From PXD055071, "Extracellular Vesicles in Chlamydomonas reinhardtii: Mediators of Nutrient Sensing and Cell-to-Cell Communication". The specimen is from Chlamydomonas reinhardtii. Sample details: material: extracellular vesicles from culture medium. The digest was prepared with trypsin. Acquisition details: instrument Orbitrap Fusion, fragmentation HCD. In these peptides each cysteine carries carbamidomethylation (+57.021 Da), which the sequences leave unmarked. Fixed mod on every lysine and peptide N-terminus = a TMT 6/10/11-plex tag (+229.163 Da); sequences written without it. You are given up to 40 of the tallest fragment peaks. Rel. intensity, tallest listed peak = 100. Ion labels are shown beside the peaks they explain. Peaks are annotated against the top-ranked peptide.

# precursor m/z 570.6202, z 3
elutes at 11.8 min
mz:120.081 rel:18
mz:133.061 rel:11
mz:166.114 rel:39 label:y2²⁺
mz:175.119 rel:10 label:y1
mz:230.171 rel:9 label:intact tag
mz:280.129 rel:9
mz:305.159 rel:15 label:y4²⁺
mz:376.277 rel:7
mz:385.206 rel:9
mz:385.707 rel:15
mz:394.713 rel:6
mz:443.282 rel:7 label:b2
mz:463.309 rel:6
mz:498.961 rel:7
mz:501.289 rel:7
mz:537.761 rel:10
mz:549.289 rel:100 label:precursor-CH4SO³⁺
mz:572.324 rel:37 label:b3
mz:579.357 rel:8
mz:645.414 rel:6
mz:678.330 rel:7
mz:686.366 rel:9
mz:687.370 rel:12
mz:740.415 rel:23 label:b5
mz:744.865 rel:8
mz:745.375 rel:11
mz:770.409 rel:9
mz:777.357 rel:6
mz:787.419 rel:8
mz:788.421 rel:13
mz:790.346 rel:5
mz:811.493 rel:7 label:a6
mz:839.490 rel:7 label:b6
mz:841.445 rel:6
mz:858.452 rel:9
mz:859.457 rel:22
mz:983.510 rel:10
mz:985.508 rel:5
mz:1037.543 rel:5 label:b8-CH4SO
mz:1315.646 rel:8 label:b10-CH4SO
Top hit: VNEPAVM(ox)DYDRR
Confidence: 0.99
Competing matches: n/a
Matched intensity: 51%
Cleavages seen: 7 of 11
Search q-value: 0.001
Neutral mass: 1708.839 Da
Residues the ladder does not order: V1-N2, P4-A5, M7-D8, Y9-D10